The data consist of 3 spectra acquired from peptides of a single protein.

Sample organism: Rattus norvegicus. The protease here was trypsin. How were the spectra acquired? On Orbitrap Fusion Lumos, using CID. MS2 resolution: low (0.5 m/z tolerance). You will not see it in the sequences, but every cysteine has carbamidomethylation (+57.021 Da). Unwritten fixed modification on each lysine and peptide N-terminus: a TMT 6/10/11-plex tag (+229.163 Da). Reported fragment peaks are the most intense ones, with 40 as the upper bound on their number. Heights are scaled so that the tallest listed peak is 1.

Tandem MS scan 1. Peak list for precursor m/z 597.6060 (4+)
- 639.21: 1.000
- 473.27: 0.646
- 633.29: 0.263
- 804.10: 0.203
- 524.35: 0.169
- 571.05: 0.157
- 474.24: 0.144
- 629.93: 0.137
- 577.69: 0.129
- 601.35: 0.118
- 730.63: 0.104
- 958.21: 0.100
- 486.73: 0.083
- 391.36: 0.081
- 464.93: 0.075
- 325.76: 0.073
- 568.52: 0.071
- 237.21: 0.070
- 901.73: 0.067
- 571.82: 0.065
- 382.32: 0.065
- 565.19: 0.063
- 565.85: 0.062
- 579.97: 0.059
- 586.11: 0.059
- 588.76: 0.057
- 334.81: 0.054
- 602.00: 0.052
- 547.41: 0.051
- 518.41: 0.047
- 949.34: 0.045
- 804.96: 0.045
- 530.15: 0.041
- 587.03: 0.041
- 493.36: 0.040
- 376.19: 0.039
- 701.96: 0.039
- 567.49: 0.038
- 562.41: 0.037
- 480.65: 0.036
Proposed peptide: SIHTLFGDKLCAIPK, 99%
Fragment annotation: 639.21 -> b13+++ | 473.27 -> y2+ | 804.10 -> y10++ | 524.35 -> b10+++ | 474.24 -> y2+ iso1 | 577.69 -> b11+++ | 601.35 -> b12+++ | 730.63 -> y9++ | 958.21 -> b13++ | 486.73 -> b9+++ | 391.36 -> b5++ | 464.93 -> b6++ | 237.21 -> y2++ | 901.73 -> b12++ | 334.81 -> b4++ | 493.36 -> b7++ | 376.19 -> y1+ | 701.96 -> y8++ | 567.49 -> b3+

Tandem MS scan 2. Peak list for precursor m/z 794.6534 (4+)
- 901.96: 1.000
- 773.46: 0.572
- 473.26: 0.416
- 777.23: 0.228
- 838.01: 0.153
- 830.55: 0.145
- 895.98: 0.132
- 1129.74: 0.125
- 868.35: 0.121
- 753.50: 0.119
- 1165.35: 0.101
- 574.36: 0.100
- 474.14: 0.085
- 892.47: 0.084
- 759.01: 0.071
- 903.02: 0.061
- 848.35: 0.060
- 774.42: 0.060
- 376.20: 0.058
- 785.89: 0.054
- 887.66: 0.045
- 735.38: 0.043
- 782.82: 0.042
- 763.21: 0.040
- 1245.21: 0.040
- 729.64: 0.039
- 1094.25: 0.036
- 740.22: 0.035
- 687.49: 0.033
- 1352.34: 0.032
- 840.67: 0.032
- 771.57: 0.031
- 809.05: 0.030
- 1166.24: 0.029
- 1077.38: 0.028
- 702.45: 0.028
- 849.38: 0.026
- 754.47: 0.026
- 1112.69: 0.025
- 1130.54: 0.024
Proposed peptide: YNEVLTQCCTESDKAACLTPK, 99%
Fragment annotation: 473.26 -> y2+ | 1129.74 -> b15++ | 1165.35 -> b16++ | 574.36 -> y3+ | 474.14 -> y2+ iso1 | 848.35 -> b5+ | 376.20 -> y1+ | 735.38 -> b4+ | 1245.21 -> b17++ | 1094.25 -> b14++ | 687.49 -> y4+ | 1352.34 -> b19++ | 1077.38 -> b7+ | 849.38 -> b5+ iso1

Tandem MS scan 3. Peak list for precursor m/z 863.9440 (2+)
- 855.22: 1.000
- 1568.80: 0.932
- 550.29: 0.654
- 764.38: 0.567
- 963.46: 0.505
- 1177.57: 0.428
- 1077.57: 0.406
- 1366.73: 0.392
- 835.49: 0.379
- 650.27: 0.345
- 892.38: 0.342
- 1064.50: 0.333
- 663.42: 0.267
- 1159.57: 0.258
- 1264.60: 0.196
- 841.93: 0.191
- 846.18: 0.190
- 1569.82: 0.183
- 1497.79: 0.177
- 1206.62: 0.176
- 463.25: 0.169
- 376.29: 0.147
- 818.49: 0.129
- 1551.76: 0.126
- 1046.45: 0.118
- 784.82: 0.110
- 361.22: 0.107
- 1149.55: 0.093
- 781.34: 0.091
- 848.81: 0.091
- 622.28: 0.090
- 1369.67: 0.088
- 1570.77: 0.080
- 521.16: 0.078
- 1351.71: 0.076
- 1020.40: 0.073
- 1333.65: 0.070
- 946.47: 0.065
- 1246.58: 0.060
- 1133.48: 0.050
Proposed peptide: MCENQATISSK, 99%
Fragment annotation: 855.22 -> precursor-H2O++ | 550.29 -> y3+ | 764.38 -> y5+ or b4+ | 963.46 -> y7+ or b6+ | 1177.57 -> b8+ | 1077.57 -> y8+ | 1366.73 -> y10+ | 835.49 -> y6+ | 650.27 -> b3+ | 892.38 -> b5+ | 1064.50 -> b7+ | 663.42 -> y4+ | 1159.57 -> b8-H2O+ | 1264.60 -> b9+ | 1206.62 -> y9+ | 463.25 -> y2+ | 376.29 -> y1+ | 818.49 -> y6-NH3+ | 1046.45 -> b7-H2O+ | 361.22 -> b1+ | 1149.55 -> a8+ | 622.28 -> a3+ | 521.16 -> b2+ | 1351.71 -> b10+ | 1333.65 -> b10-H2O+ | 1246.58 -> b9-H2O+

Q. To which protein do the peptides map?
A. Albumin (Alb, P02770).

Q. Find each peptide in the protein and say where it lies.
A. SIHTLFGDKLCAIPK (89-103), YNEVLTQCCTESDKAACLTPK (185-205), MCENQATISSK (288-298).

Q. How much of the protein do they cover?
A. A total of 47 of 608 residues (8%).